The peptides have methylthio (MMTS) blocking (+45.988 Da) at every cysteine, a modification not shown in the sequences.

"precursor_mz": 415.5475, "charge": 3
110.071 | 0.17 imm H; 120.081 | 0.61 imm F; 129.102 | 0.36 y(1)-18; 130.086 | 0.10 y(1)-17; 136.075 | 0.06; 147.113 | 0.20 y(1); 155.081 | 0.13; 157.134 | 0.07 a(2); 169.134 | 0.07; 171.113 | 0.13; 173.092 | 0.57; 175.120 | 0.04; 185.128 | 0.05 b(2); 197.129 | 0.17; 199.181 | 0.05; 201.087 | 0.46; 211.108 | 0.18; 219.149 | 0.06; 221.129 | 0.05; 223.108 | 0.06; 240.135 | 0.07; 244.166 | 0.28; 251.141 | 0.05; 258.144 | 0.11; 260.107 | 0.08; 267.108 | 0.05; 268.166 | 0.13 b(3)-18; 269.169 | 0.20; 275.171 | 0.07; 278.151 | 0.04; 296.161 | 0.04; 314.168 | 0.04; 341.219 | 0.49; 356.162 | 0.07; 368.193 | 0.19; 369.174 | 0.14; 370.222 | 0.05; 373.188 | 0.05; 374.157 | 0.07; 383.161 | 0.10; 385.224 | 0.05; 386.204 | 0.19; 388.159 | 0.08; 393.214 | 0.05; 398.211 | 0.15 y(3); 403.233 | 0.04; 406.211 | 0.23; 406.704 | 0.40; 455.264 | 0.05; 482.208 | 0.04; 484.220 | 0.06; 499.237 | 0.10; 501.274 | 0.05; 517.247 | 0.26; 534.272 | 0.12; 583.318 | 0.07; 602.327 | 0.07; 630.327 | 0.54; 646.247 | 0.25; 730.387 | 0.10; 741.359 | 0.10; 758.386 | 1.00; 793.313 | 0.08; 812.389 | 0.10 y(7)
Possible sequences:
- LATFPSTENHK - high, 90%
Modifications: none
Molecular formula: C55H85N15O18
Matched intensity: 19%
Bond coverage: 4 of 10
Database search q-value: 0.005
Observed mass: 1243.621 Da
Likely co-fragmented peptide: SYHEEFNPPK (3+, m/z 416.53): y(2) 244.166, y(3) 341.219, b(3) 388.159, y(4) 455.264, y(5) 602.327, b(5) 646.247, b(6) 793.313

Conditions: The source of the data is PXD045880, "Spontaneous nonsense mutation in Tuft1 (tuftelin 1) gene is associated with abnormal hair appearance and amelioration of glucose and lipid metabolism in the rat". The biological material was derived from Rattus norvegicus. Conditions of this sample: strain: BXH6 recombinant inbred; material: liver; genotype: wild type. The proteins underwent trypsin digestion. The instrument was Orbitrap Exploris 480, and the fragmentation method was HCD.